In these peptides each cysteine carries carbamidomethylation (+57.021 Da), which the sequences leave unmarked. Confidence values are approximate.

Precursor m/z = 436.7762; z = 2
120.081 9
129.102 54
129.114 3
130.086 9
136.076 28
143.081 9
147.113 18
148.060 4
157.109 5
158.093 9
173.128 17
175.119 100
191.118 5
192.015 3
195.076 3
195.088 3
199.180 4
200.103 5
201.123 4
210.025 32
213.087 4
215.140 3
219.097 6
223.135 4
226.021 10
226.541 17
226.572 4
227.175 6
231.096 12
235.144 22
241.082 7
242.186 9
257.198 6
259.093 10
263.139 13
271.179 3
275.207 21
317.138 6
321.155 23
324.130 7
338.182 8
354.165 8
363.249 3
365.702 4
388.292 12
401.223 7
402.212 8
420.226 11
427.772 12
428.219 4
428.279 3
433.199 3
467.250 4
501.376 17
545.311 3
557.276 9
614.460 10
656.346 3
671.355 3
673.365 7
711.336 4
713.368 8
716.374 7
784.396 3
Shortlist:
- EEILIKK	firm, 99%
Modified residues: none
Formula: C40H73N9O12
Calculated mass: 871.5379 Da
Precursor error: -0.0 ppm
Matched intensity: 30%
Cleavages seen: 5 of 6
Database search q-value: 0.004
From protein: Glutamate dehydrogenase (Ferpe_1357, H9UD41)
Taxon: Fervidobacterium pennivorans
Peak labels:
y(1)-H2O: 129.102
y(1)-NH3: 130.086
y(1): 147.113
a(2): 231.096
b(2)-H2O: 241.082
y(2)-H2O: 257.198
b(2): 259.093
y(2): 275.207
b(3)-H2O: 354.165
y(6)-H2O²⁺: 363.249
y(3): 388.292
p-H2O²⁺: 427.772
b(4)-H2O: 467.250
y(4): 501.376
y(5): 614.460

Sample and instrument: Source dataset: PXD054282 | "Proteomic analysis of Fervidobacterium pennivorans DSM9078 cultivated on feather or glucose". Organism of origin: Fervidobacterium pennivorans DSM 9078. The sample: strain: DSM 9078; genome: CP003260. Digestion of the proteins employed trypsin. These spectra were measured on Orbitrap Exploris 480.